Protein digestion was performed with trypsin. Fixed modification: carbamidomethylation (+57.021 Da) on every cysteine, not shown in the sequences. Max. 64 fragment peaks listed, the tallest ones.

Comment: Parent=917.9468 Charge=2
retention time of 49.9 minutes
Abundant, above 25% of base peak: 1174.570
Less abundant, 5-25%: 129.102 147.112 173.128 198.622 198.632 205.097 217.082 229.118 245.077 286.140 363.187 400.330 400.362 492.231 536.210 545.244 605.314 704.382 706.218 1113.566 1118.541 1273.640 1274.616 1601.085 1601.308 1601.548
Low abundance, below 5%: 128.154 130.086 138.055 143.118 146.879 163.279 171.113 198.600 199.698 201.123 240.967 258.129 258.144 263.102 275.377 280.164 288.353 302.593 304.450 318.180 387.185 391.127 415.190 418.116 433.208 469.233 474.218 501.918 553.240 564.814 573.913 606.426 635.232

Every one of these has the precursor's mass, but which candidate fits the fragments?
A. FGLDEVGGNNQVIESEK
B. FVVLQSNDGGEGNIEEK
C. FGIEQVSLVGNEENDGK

Answer: A
The counts of b and y ions that match are 10 for A, 1 for B and 5 for C.

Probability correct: 99%
What each peak is: 129.102 (y1-18) | 130.086 (y1-17) | 143.118 (GL-28 internal) | 147.112 (y1) | 171.113 (GL internal) | 201.123 (LD-28 internal) | 205.097 (b2) | 217.082 (ES internal) | 229.118 (LD internal) | 245.077 (DE internal) | 258.144 (y2-18) | 286.140 (GLD internal) | 318.180 (b3) | 363.187 (y3) | 433.208 (b4) | 474.218 (y4-18) | 492.231 (y4) | 605.314 (y5) | 704.382 (y6) | 1174.570 (y11) | 1273.640 (y12)